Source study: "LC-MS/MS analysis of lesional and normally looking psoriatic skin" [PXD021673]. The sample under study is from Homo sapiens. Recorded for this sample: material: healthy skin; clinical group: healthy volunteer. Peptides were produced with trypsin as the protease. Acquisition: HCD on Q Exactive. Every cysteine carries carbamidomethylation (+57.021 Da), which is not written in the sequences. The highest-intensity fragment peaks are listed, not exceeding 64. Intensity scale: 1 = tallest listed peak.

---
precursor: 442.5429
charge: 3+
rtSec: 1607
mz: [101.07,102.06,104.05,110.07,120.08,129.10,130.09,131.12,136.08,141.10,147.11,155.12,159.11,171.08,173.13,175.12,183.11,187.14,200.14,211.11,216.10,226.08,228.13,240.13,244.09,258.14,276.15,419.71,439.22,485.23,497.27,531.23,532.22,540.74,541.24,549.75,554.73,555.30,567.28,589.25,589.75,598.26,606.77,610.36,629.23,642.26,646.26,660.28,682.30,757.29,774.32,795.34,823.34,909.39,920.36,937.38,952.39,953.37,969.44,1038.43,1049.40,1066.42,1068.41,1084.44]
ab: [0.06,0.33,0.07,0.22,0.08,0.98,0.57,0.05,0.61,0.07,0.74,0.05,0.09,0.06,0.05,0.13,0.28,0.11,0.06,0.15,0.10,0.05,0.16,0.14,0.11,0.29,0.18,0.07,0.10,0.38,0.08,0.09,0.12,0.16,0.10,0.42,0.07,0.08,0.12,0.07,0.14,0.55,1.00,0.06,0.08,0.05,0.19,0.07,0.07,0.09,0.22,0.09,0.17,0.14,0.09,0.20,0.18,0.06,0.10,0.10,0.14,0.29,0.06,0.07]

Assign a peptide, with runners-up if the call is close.
* LNEMRDQYEK	secure

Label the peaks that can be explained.
606.77 (y9++), 129.10 (y1-H2O+), 147.11 (y1+), 136.08 (imm. Y), 130.09 (y1-NH3+), 598.26 (y9-NH3++), 549.75 (y8++), 485.23 (y7++), 102.06 (imm. E), 258.14 (y2-H2O+), 276.15 (y2+), 228.13 (b2+), 540.74 (y8-H2O++), 211.11 (b2-NH3+), 567.28 (y4+), 244.09 (int NE), 969.44 (y7+), 216.10 (int NE-CO), 541.24 (y8-NH3++), 439.22 (y3+), 531.23 (int NEMR), 419.71 (y6++), 104.05 (imm. M), 682.30 (y5+), 101.07 (imm. Q), 200.14 (a2+), 226.08 (int NE-H2O)